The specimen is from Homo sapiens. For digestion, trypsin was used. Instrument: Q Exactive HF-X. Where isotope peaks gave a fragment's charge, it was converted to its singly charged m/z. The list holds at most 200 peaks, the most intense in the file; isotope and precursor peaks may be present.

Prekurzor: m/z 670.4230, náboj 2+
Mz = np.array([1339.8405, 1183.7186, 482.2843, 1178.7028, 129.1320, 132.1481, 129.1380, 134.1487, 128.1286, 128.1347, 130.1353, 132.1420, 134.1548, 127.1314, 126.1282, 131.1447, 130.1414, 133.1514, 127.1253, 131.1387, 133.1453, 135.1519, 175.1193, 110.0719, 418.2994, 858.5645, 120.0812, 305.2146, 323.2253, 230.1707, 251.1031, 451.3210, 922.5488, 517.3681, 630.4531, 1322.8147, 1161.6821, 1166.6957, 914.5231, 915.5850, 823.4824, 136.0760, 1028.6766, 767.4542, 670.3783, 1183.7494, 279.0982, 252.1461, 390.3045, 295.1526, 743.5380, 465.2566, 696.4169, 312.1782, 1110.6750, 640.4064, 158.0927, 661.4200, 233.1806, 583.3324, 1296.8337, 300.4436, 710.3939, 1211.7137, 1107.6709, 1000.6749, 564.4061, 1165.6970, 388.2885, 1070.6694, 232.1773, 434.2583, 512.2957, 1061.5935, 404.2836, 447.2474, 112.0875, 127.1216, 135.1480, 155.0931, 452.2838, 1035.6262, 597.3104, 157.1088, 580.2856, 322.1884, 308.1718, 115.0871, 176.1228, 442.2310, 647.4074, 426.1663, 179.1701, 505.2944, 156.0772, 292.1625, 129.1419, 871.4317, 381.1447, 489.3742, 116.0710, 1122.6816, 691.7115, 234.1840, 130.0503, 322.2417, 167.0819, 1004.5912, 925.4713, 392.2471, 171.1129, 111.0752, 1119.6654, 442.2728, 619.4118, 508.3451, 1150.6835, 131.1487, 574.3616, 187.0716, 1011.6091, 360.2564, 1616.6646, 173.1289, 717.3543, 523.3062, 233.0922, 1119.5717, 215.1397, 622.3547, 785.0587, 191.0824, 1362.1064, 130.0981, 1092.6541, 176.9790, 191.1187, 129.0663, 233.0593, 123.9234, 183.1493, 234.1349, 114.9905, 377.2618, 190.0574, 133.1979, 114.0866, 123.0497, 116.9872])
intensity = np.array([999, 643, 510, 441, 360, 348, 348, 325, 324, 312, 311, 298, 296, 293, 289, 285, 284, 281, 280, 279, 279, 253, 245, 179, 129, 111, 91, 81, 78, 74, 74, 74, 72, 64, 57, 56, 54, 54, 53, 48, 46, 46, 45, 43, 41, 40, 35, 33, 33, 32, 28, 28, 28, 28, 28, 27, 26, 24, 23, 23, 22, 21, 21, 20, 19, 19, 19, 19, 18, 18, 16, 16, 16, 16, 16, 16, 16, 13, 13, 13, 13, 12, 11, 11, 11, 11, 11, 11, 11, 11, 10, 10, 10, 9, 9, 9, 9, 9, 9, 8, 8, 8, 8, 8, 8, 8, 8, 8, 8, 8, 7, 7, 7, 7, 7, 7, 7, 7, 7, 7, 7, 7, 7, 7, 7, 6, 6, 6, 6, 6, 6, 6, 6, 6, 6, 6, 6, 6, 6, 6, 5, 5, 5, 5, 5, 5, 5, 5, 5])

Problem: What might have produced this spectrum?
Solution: [+304.2071]-LVLLDGIHR
Probability: 99%

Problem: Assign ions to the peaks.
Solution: 110.0719 = imm(H); 111.0752 = imm(H) isotope; 112.0875 = imm(R-17); 126.1282 = tag reporter; 127.1216 = tag reporter; 127.1253 = tag reporter; 127.1314 = tag reporter; 128.1286 = tag reporter; 128.1347 = tag reporter; 129.1320 = tag reporter; 129.1380 = tag reporter; 129.1419 = tag reporter; 130.1353 = tag reporter; 130.1414 = tag reporter; 131.1387 = tag reporter; 131.1447 = tag reporter; 131.1487 = tag reporter; 132.1420 = tag reporter; 132.1481 = tag reporter; 133.1453 = tag reporter; 133.1514 = tag reporter; 134.1487 = tag reporter; 134.1548 = tag reporter; 135.1480 = tag reporter; 135.1519 = tag reporter; 157.1088 = y1-18; 158.0927 = y1-17; 175.1193 = y1; 176.1228 = y1 isotope; 295.1526 = y2-17; 305.2146 = whole tag; 308.1718 = internal-GIH; 312.1782 = y2; 390.3045 = a1; 418.2994 = b1; 465.2566 = y4-17; 482.2843 = y4; 489.3742 = a2; 517.3681 = b2; 574.3616 = b8-18(2+); 580.2856 = y5-17; 597.3104 = y5; 630.4531 = b3; 661.4200 = prec-18(2+); 710.3939 = y6; 743.5380 = b4; 823.4824 = y7; 858.5645 = b5; 915.5850 = b6; 922.5488 = y8; 1000.6749 = a7; 1028.6766 = b7; 1339.8405 = prec

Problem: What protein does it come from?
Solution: von Willebrand factor A domain-containing protein 8 (VWA8, A3KMH1), residues 510 to 518.

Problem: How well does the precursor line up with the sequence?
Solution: The calculated value is m/z 670.4227, and the resulting error is +0.5 ppm.

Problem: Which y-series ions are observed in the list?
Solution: y1, y2, y4, y5, y6, y7 and y8.

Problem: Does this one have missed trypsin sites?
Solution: It has none.